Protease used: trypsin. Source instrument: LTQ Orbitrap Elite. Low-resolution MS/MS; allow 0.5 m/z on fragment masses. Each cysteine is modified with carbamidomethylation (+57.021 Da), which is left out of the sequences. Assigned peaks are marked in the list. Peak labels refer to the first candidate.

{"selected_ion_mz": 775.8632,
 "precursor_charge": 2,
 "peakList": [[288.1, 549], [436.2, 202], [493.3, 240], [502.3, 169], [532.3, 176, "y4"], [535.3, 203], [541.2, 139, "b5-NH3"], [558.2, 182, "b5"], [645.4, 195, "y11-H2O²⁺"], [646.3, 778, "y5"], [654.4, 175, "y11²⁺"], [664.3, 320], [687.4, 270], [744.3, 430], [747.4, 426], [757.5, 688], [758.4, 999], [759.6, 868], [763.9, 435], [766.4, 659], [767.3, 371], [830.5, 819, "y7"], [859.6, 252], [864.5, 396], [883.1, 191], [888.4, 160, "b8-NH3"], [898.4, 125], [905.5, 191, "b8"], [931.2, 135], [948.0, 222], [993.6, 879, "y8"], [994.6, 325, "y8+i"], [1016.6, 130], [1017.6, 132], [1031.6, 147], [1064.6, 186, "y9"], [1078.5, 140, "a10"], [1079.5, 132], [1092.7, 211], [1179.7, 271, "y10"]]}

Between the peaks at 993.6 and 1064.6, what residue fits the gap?
Gap 71.0: alanine (A), residue mass 71.0.

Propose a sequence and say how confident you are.
NEQDAYAINSYTR[+6.0201] (confidence 0.99)